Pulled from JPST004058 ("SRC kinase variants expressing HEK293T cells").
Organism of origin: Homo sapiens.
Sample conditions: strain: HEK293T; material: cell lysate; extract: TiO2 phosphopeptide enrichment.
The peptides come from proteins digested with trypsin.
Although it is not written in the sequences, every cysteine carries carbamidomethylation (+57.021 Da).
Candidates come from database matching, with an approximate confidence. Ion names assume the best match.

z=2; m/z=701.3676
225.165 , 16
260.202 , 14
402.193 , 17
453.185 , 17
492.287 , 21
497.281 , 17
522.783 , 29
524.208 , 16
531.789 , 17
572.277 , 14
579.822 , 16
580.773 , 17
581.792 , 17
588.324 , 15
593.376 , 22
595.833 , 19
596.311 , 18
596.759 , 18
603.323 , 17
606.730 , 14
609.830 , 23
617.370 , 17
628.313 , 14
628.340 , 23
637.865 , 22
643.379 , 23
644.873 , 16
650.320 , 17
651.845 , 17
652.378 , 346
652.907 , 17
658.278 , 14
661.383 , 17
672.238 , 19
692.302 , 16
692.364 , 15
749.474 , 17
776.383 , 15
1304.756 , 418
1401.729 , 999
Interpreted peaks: {"y2": 260.202, "y8++": 497.281, "b9-H3PO4++": 522.783, "b4": 524.208, "y9-H3PO4++": 531.789, "y9++": 580.773, "y5": 593.376, "y10-H3PO4++": 595.833, "b10++": 628.313, "p-H3PO4++": 652.378, "p-H2O++": 692.364, "y6": 749.474, "p": 1401.729}
Likeliest peptide: LKS[Phospho]DERPVHIK
Chance of being right: 99%
Calculated mass: 1400.7177 Da
Precursor mass error: +2.1 ppm
Intensity explained: 64%
Bond coverage: 7 of 10
From protein: E3 ubiquitin-protein ligase TRIM33 (TRIM33, Q9UPN9)
Organism: Homo sapiens
Order not fixed by the main ion series: L1-K2, P7-H9